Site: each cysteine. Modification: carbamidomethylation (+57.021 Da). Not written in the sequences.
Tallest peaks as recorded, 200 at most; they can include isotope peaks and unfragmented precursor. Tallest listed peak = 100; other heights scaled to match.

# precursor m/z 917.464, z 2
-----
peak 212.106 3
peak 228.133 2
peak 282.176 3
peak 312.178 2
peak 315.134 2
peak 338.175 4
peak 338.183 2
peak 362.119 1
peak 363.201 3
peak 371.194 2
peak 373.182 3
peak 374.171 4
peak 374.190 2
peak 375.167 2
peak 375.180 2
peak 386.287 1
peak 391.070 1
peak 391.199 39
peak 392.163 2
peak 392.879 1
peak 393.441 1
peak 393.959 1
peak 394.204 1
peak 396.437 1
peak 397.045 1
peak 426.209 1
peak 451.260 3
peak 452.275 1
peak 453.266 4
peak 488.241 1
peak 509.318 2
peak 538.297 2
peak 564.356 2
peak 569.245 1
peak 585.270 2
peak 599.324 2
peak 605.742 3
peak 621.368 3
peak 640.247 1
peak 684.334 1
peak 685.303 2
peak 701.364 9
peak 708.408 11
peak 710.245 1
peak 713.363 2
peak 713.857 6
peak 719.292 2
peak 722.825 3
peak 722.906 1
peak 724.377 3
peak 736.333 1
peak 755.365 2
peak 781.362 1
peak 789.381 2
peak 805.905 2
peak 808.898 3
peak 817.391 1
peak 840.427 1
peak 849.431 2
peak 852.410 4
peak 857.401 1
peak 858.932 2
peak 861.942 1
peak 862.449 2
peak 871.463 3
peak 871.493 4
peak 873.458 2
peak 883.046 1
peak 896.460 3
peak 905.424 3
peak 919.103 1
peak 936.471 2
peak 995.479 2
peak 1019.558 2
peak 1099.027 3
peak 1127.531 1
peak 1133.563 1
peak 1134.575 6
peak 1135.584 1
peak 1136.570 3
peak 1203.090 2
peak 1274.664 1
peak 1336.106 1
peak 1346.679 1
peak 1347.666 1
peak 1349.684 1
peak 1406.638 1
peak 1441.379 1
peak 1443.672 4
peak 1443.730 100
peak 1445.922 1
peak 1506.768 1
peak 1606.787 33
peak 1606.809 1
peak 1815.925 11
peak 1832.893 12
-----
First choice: NLYPNVDFYSGIIYR (very strong, 99%)
Mods: none
Calculated mass: 1832.9097 Da
Cleavages seen: 10 of 14
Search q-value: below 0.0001
Order taken from the database: N1-L2, N5-V6, D7-F8, Y14-R15
Peak identities:
228.133: b2
338.183: y2
363.201: a3
373.182: b3-18
374.171: b3-17
375.167: internal YPN
391.199: b3
451.260: y3
488.241: b4
564.356: y4
585.270: b5-17
621.368: y5
684.334: b6-17
701.364: b6
708.408: y6
713.363: y12-18^2
713.857: y12-17^2
736.333: internal PNVDFY
871.463: y7
1133.563: y9
1346.679: y11
1443.730: y12
1606.787: y13

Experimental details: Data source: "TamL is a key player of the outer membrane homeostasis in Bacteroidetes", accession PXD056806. Source species: Flavobacterium johnsoniae. Sample details: medium: CYE medium. Protease for the digest: trypsin. Tandem mass spectra were obtained on timsTOF Pro.